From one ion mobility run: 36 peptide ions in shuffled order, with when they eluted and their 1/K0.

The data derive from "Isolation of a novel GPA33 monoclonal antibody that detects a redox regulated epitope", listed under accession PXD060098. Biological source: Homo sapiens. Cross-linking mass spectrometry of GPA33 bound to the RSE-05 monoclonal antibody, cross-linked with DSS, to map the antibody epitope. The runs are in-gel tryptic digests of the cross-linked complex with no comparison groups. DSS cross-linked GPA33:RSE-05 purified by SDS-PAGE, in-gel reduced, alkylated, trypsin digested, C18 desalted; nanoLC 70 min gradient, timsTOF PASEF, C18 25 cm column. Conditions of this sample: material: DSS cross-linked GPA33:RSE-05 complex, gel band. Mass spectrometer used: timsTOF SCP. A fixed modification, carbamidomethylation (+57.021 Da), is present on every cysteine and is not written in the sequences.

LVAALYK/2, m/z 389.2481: 33.7 min, 1/K0 0.737
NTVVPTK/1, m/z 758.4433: 17.8 min, 1/K0 1.273
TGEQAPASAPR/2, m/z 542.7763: 16.1 min, 1/K0 0.846
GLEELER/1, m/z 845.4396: 29.3 min, 1/K0 1.348
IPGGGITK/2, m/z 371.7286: 22.1 min, 1/K0 0.724
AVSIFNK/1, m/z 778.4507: 33.6 min, 1/K0 1.292
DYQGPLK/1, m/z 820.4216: 24.5 min, 1/K0 1.338
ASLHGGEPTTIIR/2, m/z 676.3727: 31.4 min, 1/K0 0.971
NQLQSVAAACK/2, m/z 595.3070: 26.1 min, 1/K0 0.900
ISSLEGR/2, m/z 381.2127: 16.7 min, 1/K0 0.734
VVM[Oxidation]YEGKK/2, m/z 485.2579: 13.9 min, 1/K0 0.826
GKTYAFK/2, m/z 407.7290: 17.7 min, 1/K0 0.760
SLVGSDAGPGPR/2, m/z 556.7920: 26.6 min, 1/K0 0.887
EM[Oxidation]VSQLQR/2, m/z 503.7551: 21.1 min, 1/K0 0.820
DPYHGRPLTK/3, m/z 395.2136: 17.8 min, 1/K0 0.734
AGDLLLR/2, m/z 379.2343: 35.8 min, 1/K0 0.745
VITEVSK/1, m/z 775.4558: 19.0 min, 1/K0 1.303
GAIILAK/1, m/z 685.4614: 30.9 min, 1/K0 1.242
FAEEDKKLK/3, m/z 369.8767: 15.9 min, 1/K0 0.721
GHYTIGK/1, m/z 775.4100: 15.5 min, 1/K0 1.305
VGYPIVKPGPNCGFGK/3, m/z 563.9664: 39.7 min, 1/K0 0.814
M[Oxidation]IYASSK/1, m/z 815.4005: 15.2 min, 1/K0 1.326
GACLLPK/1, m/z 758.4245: 30.2 min, 1/K0 1.326
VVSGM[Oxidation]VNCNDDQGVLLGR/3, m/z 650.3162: 39.1 min, 1/K0 0.893
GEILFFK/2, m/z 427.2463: 56.4 min, 1/K0 0.784
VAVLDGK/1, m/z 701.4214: 24.8 min, 1/K0 1.241
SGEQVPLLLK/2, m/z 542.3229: 48.6 min, 1/K0 0.859
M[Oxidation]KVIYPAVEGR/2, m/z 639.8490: 29.7 min, 1/K0 0.939
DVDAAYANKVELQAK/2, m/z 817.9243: 34.9 min, 1/K0 1.135
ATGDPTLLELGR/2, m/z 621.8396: 47.6 min, 1/K0 0.901
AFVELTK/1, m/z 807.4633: 35.1 min, 1/K0 1.337
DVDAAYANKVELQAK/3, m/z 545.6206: 34.9 min, 1/K0 0.868
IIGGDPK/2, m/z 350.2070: 19.0 min, 1/K0 0.725
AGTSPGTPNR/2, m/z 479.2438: 12.1 min, 1/K0 0.780
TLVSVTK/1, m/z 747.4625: 25.7 min, 1/K0 1.292
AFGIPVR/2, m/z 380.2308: 40.7 min, 1/K0 0.752